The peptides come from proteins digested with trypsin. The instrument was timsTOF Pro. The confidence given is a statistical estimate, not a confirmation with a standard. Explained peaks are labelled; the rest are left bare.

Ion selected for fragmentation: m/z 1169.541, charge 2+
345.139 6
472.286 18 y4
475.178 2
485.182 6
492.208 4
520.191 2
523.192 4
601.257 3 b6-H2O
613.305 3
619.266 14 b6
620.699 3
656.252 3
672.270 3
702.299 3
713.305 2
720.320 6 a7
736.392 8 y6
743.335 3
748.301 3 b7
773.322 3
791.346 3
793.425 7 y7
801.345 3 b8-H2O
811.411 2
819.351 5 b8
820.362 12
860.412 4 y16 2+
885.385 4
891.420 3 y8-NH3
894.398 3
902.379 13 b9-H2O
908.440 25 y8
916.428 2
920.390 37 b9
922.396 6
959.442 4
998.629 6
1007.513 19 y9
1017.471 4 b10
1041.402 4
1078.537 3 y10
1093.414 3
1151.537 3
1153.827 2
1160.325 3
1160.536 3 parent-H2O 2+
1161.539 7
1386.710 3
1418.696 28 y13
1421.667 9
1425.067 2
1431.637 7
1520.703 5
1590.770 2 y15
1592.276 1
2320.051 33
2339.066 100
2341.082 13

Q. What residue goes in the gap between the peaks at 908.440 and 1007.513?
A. Delta = 99.073; match: valine (V) (residue mass 99.068).

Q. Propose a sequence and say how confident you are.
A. DGEAFVEATPENAVN(+0.98)GTYPLSR, secure, 99%

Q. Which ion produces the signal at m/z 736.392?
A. The peak at m/z 736.392 is y6: the last 6 residues (TYPLSR), charge 1+.